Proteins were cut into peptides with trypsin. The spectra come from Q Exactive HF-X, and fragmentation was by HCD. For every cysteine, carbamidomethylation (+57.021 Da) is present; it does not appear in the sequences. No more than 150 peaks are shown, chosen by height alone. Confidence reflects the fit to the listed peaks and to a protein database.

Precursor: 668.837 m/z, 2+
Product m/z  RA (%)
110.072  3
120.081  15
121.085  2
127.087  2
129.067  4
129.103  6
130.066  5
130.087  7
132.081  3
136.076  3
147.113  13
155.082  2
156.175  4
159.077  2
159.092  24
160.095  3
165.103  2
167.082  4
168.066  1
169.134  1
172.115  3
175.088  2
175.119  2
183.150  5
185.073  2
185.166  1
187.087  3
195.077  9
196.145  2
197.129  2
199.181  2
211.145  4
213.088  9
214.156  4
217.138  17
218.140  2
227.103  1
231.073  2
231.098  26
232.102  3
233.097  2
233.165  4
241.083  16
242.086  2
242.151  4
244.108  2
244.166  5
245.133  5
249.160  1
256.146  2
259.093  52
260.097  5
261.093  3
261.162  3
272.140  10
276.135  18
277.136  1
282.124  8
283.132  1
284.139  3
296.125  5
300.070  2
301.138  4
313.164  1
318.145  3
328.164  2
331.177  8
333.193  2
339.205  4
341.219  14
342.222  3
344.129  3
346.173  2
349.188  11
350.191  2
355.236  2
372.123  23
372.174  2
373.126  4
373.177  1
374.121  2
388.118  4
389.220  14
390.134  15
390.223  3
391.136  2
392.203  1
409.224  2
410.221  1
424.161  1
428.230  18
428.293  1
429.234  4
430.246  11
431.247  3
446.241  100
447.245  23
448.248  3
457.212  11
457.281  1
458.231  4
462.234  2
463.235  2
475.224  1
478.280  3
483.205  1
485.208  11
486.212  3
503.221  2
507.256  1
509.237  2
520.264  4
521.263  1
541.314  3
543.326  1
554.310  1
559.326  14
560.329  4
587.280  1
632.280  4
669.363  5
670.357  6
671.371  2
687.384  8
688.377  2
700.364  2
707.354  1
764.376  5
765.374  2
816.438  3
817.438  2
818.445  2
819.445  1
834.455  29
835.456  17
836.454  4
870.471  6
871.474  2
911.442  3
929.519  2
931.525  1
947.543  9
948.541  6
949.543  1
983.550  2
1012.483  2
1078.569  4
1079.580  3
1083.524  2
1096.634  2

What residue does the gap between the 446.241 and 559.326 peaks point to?
The observed gap, 113.085, agrees with the residue mass of leucine or isoleucine (L/I), 113.084.

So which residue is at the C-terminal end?
Lysine, symbol K.

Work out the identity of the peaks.
120.08: immonium F, 121.09: immonium F isotope, 129.10: y1-H2O, 130.09: y1-NH3, 147.11: y1, 159.09: immonium W, 160.10: immonium W isotope, 183.15: int(IP-CO), 211.15: int(IP), 214.16: int(QI-CO), 217.14: int(MI-CO), 218.14: int(MI-CO) isotope, 231.10: a2, 232.10: a2 isotope, 233.10: int(EM-CO), 233.17: int(IF-CO), 241.08: b2-H2O, 242.09: b2-H2O isotope, 242.15: int(QI), 245.13: int(MI), 259.09: b2, 260.10: b2 isotope, 261.09: int(EM), 261.16: int(IF), 276.14: int(FQ), 277.14: int(FQ) isotope, 331.18: y2-H2O, 339.21: int(QIP), 349.19: y2, 350.19: y2 isotope, 372.12: b3-H2O, 373.13: b3-H2O isotope, 389.22: int(IFQ), 390.13: b3, 390.22: int(IFQ) isotope, 391.14: b3 isotope, 392.20: int(MIF), 428.23: y3-H2O, 429.23: y3-H2O isotope, 446.24: y3, 447.25: y3 isotope, 448.25: y3 2nd isotope, 475.22: a4, 485.21: b4-H2O, 486.21: b4-H2O isotope, 503.22: b4, 520.26: int(MIFQ), 521.26: int(MIFQ) isotope, 541.31: y4-H2O, 559.33: y4, 560.33: y4 isotope, 632.28: b5-H2O, 687.38: y5, 834.46: y6, 835.46: y6 isotope, 836.45: y6 2nd isotope, 947.54: y7, 948.54: y7 isotope, 949.54: y7 2nd isotope, 1078.57: y8, 1079.58: y8 isotope

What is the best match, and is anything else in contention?
EEMIFQIPW(ox)K
Confidence in the match: near certain

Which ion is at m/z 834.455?
At m/z 834.455: y6, corresponding to the last 6 residues (FQIPWK), charge 1+.

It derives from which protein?
Interferon regulatory factor 1 (IRF1, P10914), residues 30 to 39.

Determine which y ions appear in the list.
y1, y2, y3, y4, y5, y6, y7 and y8.